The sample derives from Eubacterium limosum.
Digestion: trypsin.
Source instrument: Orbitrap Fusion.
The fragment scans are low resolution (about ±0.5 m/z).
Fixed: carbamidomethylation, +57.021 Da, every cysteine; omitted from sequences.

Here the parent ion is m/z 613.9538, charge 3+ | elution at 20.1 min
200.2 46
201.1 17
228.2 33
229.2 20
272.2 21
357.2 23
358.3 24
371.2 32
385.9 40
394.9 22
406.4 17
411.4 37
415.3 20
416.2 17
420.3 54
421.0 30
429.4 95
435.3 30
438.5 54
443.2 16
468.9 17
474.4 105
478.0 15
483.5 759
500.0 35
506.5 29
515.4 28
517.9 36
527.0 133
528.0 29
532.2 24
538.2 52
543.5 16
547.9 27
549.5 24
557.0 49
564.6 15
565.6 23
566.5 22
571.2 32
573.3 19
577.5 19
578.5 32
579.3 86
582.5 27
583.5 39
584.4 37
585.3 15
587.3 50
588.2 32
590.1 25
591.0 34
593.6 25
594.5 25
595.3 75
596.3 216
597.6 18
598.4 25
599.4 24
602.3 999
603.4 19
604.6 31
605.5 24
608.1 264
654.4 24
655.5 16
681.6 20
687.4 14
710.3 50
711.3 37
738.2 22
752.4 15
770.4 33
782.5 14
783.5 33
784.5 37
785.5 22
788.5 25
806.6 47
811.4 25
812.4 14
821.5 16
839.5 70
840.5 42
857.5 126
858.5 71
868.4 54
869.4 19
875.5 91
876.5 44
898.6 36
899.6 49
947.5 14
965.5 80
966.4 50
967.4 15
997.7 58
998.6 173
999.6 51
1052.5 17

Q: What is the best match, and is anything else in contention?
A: EVHLHATSPGTDCYPR
Probability correct: 99%

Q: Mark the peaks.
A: {"272.2": "y2", "429.4": "b8-H2O 2+", "435.3": "y3", "474.4": "y8-H2O 2+", "483.5": "y8 2+", "527.0": "y9 2+", "595.3": "y4", "598.4": "b5-H2O", "608.1": "precursor-H2O 3+", "710.3": "y5", "770.4": "b7-H2O", "788.5": "b7", "811.4": "y6", "812.4": "y6 13C", "857.5": "b8-H2O", "858.5": "b8-H2O 13C", "868.4": "y7", "869.4": "y7 13C", "875.5": "b8", "876.5": "b8 13C", "965.5": "y8", "966.4": "y8 13C", "1052.5": "y9"}

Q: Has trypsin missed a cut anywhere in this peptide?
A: There are none.

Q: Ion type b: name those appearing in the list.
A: b7 and b8.

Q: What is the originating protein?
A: Homocysteine biosynthesis enzyme sulfur-incorporation domain-containing protein (B2M23_08225, A0AAC9QTR8), residues 118 to 133 (not unique: other genes encoding it, 2).

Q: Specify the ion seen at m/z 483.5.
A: The signal at m/z 483.5 corresponds to y8 2+, namely the last 8 residues (PGTDCYPR), charge 2+.